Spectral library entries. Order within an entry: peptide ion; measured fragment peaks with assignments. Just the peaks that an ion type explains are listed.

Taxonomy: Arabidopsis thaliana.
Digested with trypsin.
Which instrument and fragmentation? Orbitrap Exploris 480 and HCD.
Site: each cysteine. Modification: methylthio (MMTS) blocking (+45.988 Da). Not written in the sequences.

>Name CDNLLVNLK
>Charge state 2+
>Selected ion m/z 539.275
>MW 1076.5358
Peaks
122.010   56% = a1
129.103   47% = y1-H2O
130.087   27% = y1-NH3
147.113   54% = y1
199.181   8% = int LL-CO
200.140   31% = int NL-CO
214.120   13% = int VN
227.176   9% = int LL
228.135   15% = int NL
230.078   10% = int DN
237.037   41% = a2
242.187   9% = y2-H2O
260.198   28% = y2
265.032   54% = b2
327.204   28% = int LVN
341.220   12% = int NLL
357.216   22% = y3-NH3
374.241   60% = y3
379.075   53% = b3
440.288   12% = int NLLV
473.310   95% = y4
586.394   100% = y5
699.479   31% = y6
796.496   17% = y7-NH3
813.524   29% = y7
928.547   10% = y8
Certainty: 0.99

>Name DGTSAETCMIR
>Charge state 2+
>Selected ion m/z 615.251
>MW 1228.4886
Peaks
131.082   10% = int GT-CO
145.061   9% = a2
158.092   5% = y1-NH3
159.077   13% = int GT
173.056   20% = b2
175.120   32% = y1
246.109   10% = a3
256.094   20% = b3-H2O
274.104   20% = b3
288.204   8% = y2
343.126   10% = b4-H2O
414.163   7% = b5-H2O
419.246   5% = y3
568.242   23% = y4
669.290   60% = y5
780.319   7% = y6-H2O
798.332   92% = y6
851.364   5% = y7-H2O
869.370   82% = y7
938.390   6% = y8-H2O
956.402   100% = y8
1057.455   7% = y9
Certainty: 0.99

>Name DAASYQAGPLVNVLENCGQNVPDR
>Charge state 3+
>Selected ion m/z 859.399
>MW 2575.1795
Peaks
136.076   12% = immonium Y
159.077   16% = a2
175.120   24% = y1
187.072   31% = b2
214.119   12% = int VN
243.135   16% = int LE
251.104   9% = int SY
258.110   18% = b3
327.131   19% = b4-H2O
345.141   11% = b4
387.199   100% = y3
424.260   10% = int PLVN
486.268   18% = y4
490.196   16% = b5-H2O
600.306   8% = y5
707.296   8% = b7
785.392   31% = y7
934.388   28% = y8
974.461   9% = b10
1048.435   38% = y9
1177.477   49% = y10
1290.565   37% = y11
1389.637   10% = y12
1503.678   20% = y13
Certainty: 0.99

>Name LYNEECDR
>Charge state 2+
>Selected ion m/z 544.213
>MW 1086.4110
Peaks
136.076   100% = immonium Y
158.093   2% = y1-NH3
175.119   22% = y1
216.098   6% = int NE-CO
226.083   2% = int NE-H2O
244.093   2% = int NE
249.160   32% = a2
273.121   1% = y2-NH3
277.155   5% = b2
278.114   2% = int YN
290.147   2% = y2
422.119   1% = y3-NH3
439.144   7% = y3
568.187   10% = y4
679.219   2% = y5-H2O
697.229   11% = y5
793.263   1% = y6-H2O
794.246   11% = y6-NH3
811.273   52% = y6
957.313   4% = y7-NH3
974.336   18% = y7
Certainty: 0.99